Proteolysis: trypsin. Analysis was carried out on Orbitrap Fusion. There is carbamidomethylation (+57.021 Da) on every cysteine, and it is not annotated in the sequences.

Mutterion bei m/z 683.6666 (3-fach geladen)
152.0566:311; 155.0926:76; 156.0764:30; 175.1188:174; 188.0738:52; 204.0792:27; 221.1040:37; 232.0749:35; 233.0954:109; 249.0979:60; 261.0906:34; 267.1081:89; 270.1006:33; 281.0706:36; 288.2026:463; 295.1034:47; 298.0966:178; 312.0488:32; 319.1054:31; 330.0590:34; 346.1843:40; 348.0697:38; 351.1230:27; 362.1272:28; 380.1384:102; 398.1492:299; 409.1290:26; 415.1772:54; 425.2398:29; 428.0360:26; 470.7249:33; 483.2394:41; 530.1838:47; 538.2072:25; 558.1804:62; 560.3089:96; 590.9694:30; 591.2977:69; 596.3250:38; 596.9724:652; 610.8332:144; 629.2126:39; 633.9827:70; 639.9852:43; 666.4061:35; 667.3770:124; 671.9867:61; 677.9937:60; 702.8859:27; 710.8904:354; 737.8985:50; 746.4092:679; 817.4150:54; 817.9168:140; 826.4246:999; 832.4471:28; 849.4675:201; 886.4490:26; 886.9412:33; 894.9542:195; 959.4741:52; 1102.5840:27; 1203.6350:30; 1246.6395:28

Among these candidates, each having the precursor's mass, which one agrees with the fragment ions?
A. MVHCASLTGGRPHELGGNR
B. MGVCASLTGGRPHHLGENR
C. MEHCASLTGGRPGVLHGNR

Pick C, MEHCASLTGGRPGVLHGNR. Counting the matched b and y ions gives 3 for A, 2 for B and 18 for C.

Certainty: firm
Labelled peaks:
175.1188 y1+
204.0792 internal CA-CO
232.0749 internal CA
233.0954 a2+
249.0979 internal EH-H2O
261.0906 b2+
267.1081 internal EH
270.1006 internal HC-CO
298.0966 internal HC
319.1054 internal CAS
346.1843 y3+
380.1384 b3-H2O+
398.1492 b3+
425.2398 y8++
483.2394 y4+
530.1838 a4+
558.1804 b4+
560.3089 y11++
596.3250 y5+
596.9724 y17+++
610.8332 y12++
629.2126 b5+
639.9852 y18+++
667.3770 y13++
677.9937 prec-NH3+++
710.8904 y14++
737.8985 y15-NH3++
746.4092 y15++
817.4150 y16-H2O++
817.9168 y16-NH3++
826.4246 y16++
832.4471 y8-NH3+
849.4675 y8+
886.4490 y17-NH3++
894.9542 y17++
959.4741 y18++
1102.5840 y11-NH3+
1203.6350 y12-NH3+